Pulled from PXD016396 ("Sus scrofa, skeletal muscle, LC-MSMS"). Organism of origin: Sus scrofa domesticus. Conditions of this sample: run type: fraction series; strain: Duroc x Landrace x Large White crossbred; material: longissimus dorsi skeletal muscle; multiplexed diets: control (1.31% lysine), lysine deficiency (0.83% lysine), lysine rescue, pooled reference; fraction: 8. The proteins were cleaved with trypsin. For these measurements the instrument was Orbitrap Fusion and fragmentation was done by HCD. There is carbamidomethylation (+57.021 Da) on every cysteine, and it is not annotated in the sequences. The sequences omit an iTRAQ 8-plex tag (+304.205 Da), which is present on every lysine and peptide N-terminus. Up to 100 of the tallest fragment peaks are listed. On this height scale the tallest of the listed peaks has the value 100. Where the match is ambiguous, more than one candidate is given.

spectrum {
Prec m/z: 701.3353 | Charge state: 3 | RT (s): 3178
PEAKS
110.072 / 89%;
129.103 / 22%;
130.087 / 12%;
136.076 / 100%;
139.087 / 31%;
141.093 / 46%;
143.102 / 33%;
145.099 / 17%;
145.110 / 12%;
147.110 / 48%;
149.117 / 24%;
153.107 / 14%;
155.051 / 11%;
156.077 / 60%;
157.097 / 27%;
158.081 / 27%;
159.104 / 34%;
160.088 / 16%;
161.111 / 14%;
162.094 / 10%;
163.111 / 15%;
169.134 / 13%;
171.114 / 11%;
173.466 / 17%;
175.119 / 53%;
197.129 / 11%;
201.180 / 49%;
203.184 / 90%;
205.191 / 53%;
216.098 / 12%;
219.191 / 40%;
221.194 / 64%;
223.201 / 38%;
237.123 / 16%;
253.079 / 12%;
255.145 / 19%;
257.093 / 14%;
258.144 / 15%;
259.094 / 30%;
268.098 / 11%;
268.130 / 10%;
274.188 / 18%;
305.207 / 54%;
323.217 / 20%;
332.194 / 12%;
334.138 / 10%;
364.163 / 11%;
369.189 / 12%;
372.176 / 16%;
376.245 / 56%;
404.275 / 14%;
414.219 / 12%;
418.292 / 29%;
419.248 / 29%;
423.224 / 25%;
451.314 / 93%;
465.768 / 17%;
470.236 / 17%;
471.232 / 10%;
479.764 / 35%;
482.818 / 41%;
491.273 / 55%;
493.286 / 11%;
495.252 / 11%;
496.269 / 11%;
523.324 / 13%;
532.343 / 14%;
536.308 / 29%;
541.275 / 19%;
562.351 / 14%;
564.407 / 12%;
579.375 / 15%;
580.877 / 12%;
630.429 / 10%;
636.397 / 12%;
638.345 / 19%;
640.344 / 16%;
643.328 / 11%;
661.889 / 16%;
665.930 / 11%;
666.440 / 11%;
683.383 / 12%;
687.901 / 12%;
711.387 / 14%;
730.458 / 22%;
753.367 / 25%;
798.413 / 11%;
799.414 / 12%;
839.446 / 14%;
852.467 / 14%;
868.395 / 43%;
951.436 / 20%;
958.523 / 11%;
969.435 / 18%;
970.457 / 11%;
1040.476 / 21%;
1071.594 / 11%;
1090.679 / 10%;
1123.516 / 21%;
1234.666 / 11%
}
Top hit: ADFDDTATYSAVATNVH 99%
PTMs: only the fixed ones | Elemental formula: C84[13C]7H136N23[15N]O33 | Precursor error: -3.1 ppm | Neutral mass: 2100.984 Da | Specificity: one end was not made by the enzyme | Residues whose order the peaks leave open: T8-Y9
Peaks accounted for:
136.076 imm. Y
110.072 imm. H
156.077 y1
376.245 b1
491.273 b2
868.395 b5
753.367 b4
1123.516 b8-18
1040.476 b7
951.436 b6-18
541.275 y5
255.145 y2
638.345 b3
969.435 b6
470.236 y4
640.344 y6
258.144 internal SAV
711.387 y7
369.189 y3
799.414 y8 M+1
798.413 y8